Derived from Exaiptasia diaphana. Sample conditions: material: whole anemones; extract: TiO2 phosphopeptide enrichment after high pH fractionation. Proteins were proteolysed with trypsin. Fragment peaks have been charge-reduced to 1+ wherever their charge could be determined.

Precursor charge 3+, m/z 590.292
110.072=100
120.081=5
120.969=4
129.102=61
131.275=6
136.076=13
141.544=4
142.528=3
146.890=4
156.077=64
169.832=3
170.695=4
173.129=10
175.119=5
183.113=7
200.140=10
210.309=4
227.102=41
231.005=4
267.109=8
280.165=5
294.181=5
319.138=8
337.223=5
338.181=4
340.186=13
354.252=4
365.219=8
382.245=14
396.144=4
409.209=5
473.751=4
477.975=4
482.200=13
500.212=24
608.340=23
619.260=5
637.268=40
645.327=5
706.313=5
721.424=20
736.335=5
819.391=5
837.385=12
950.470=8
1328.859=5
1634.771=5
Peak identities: {"imm. H": 110.072, "y1": 156.077, "b2-NH3": 183.113, "b2": 200.140, "internal-PE": 227.102, "y2-NH3": 267.109, "y5²⁺": 319.138, "internal-TVH": 338.181, "internal-LPE": 340.186, "b4-H3PO4": 382.245, "y4-H2O": 482.200, "y4": 500.212, "b6-H3PO4": 608.340, "y5-H2O": 619.260, "y5": 637.268, "y11²⁺": 645.327, "b6": 706.313, "b7-H3PO4": 721.424, "y6": 736.335, "b7": 819.391, "y7": 837.385, "y8": 950.470}
Leading candidate: KAS(+79.97)LPEILTVHSEQH (very strong, 99%)
Modified residues: phosphorylation on S3
Theoretical neutral mass: 1767.8557 Da
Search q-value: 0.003
Taxon: Exaiptasia diaphana
Precursor neutral mass: 1767.854 Da
Peptide ends: one end was not made by the enzyme